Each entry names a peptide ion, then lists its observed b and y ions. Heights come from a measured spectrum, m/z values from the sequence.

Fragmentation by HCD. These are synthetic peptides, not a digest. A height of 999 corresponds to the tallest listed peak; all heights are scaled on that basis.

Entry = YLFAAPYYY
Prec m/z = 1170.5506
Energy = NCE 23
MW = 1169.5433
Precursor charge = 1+
mass	Intensity	Annotation
277.155	7	b2
345.145	53	y2
495.260	38	b4
508.208	9	y3
566.297	157	b5
605.261	999	y4
663.350	31	b6
676.298	145	y5
747.335	36	y6
826.413	77	b7
894.403	38	y7
989.477	188	b8
1007.487	4	y8

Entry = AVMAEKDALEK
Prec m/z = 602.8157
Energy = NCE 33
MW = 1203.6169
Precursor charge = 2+
mass	Intensity	Annotation
147.113	286	y1
171.113	416	b2
276.155	93	y2
288.155	15	y5 2+
302.153	179	b3
373.181	60	b7 2+
373.190	60	b4
389.239	48	y3
416.724	62	y7 2+
452.243	235	y8 2+
460.277	161	y4
517.763	999	y9 2+
567.297	169	y10 2+
575.304	150	y5
703.398	252	y6
745.355	59	b7
816.392	89	b8
832.441	361	y7
903.478	694	y8
929.476	51	b9
1034.519	816	y9
1058.519	29	b10

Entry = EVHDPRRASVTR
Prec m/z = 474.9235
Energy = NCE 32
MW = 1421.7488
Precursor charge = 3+
mass	Intensity	Annotation
175.119	85	y1
366.177	96	b3
471.783	999	y8 2+
481.204	192	b4

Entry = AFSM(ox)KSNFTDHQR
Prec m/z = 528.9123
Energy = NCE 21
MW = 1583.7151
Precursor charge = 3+
mass	Intensity	Annotation
175.119	16	y1
219.113	150	b2
220.622	102	y3 2+
278.135	16	y4 2+
303.178	38	y2
328.659	41	y5 2+
391.679	16	b7 2+
402.193	18	y6 2+
440.236	47	y3
459.215	13	y7 2+
465.213	38	b8 2+
502.731	24	y8 2+
515.737	27	b9 2+
555.263	91	y4
566.778	71	y9 2+
573.250	19	b10 2+
640.296	44	y10 2+
641.780	29	b11 2+
656.311	72	y5
683.812	999	y11 2+
757.346	48	y12 2+
782.350	18	b7
929.419	19	b8
1145.493	19	b10

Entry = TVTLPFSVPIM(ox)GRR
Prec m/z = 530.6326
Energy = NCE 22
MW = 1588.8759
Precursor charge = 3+
mass	Intensity	Annotation
175.119	2	y1
201.123	174	b2
302.171	67	b3
373.211	2	y6 2+
415.255	23	b4
422.745	2	y7 2+
466.261	4	y8 2+
512.308	2	b5
539.795	13	y9 2+
588.321	592	y10 2+
644.863	88	y11 2+
695.387	999	y12 2+
744.921	7	y13 2+
745.414	8	y6
746.408	1	b7

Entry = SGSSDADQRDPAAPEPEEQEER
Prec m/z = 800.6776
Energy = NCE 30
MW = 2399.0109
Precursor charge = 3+
mass	Intensity	Annotation
145.061	53	b2
175.119	45	y1
232.093	47	b3
304.162	69	y2
319.125	12	b4
433.204	20	y3
434.152	24	b5
458.704	556	y7 2+
510.205	68	b10 2+
523.225	31	y8 2+
558.731	52	b11 2+
561.263	71	y4
571.752	401	y9 2+
594.250	133	b12 2+
607.270	112	y10 2+
620.216	14	b7
629.768	106	b13 2+
678.295	11	b14 2+
690.305	116	y5
691.315	37	y12 2+
742.816	10	b15 2+
791.342	14	b16 2+
819.348	70	y6
826.879	24	y14 2+
890.908	95	y15 2+
904.375	29	b9
916.401	999	y7
948.422	72	y16 2+
983.940	76	y17 2+
1019.402	150	b10
1041.454	68	y18 2+
1045.443	122	y8
1084.970	57	y19 2+
1113.457	11	b21 2+
1116.455	12	b11
1128.486	21	y20 2+
1142.496	680	y9
1187.492	123	b12
1213.533	82	y10
1258.529	451	b13
1284.570	23	y11
1381.623	17	y12
1484.625	49	b15